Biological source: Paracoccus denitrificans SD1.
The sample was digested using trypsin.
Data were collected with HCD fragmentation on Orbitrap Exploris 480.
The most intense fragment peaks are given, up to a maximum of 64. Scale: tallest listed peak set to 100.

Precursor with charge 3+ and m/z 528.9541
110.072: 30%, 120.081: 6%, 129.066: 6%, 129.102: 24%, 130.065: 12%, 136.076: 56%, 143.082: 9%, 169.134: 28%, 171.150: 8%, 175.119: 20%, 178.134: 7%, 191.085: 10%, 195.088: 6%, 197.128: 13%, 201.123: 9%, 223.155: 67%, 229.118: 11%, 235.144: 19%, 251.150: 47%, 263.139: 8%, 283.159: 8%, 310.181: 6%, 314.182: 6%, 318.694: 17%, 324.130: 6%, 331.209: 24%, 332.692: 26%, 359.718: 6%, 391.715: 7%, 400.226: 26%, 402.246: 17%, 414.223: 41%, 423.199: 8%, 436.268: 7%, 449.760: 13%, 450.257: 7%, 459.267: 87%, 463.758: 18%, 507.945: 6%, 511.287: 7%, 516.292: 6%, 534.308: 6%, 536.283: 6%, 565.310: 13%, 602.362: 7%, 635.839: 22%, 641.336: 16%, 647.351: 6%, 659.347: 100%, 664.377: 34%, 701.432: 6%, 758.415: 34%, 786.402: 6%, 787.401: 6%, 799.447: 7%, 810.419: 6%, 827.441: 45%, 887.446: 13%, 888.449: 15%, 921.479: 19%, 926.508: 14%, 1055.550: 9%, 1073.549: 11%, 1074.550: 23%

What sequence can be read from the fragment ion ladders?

Precursor (3+) at m/z 528.9541: neutral mass 1583.840 Da.

With water plus a proton (19.018) as the starting point, the y ladder from the C-terminus reads:
y1 175.119: +156.101 = R
y 331.209: +156.090 = a gap that may be R, or G + V (this step gives no order)
y 402.246: +71.037 = A
y 459.267: +57.021 = G
y 659.347: +200.080 = a gap that may be A + E, or C + P (this step gives no order)
y 758.415: +99.068 = V
y 921.479: +163.064 = Y
What remains between the final y ion and the whole peptide (MH+)? 663.37 = residues not identified by this step

b ions read from the N-terminal end; the starting point is a proton (1.007):
b 436.268: +435.261 = residues not identified by this step
b 565.310: +129.042 = E
b 664.377: +99.067 = V
b 827.441: +163.064 = Y
b 926.508: +99.067 = V
b 1055.550: +129.042 = E

Across the two ladders, b 1055.550 to the complement of y 459.267: 71.04 = A

Sequence with mass gaps: <gap 435.261>EVYVEAGA<gap 156.090>R.

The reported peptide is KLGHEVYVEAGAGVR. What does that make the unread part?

Gap 435.261 -> KLGH (435.259)
Gap 156.090 -> GV (156.090)
Its calculated mass is 1583.842 Da, and the precursor gives 1583.840.

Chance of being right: 0.99
Fragment ions: 659.347 [y7] | 459.267 [y5] | 136.076 [Y immonium] | 827.441 [b7] | 414.223 [b7²⁺] | 664.377 [b6] | 758.415 [y8] | 110.072 [H immonium] | 332.692 [b6²⁺] | 331.209 [y3] | 175.119 [y1] | 921.479 [y9] | 235.144 [int VY-CO] | 463.758 [b8²⁺] | 402.246 [y4] | 641.336 [y7-H2O] | 926.508 [b8] | 565.310 [b5] | 229.118 [int EV] | 201.123 [int EV-CO] | 1055.550 [b9] | 263.139 [int VY] | 283.159 [b5²⁺] | 423.199 [int GHEV] | 436.268 [b4] | 799.447 [a7] | 129.066 [int AG] | 647.351 [b6-NH3] | 314.182 [y3-NH3] | 810.419 [b7-NH3] | 195.088 [int GH] | 324.130 [int GHE]